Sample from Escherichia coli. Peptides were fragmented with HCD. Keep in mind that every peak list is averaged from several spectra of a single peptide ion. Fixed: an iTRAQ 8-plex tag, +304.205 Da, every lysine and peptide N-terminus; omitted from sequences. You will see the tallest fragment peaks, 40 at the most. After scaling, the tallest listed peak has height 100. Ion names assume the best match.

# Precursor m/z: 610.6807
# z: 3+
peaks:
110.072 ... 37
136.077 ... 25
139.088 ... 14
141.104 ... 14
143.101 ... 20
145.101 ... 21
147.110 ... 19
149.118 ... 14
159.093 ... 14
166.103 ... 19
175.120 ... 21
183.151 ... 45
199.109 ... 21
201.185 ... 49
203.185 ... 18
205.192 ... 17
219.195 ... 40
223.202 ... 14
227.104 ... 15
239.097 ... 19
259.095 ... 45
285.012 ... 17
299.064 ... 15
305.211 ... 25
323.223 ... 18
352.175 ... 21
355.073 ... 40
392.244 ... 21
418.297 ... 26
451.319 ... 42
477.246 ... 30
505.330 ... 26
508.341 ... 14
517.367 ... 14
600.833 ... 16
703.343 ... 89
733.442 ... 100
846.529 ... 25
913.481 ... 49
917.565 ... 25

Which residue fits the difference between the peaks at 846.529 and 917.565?
The observed gap, 71.036, agrees with the residue mass of alanine (A), 71.037.

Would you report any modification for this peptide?
No modification to report.

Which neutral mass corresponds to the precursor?
Subtract 1.00728 from the m/z and multiply the result by 3: 1829.020 Da.

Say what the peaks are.
  175.120 y1
  305.211 cleaved tag
  352.175 y7++
  392.244 b1
  477.246 y5
  505.330 b2
  703.343 y7
  733.442 b4
  846.529 b5
  913.481 y9
  917.565 b6

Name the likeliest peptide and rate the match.
SLLDLAPIPEGSSAR
Confidence in the match: 99%
Other contenders: none

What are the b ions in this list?
b1, b2, b4, b5 and b6.

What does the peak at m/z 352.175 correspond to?
That peak, m/z 352.175, is y7++: the last 7 residues (PEGSSAR), charge 2+.

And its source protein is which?
Luciferase-like monooxygenase (yhbW, P0ADV5), residues 9 to 23.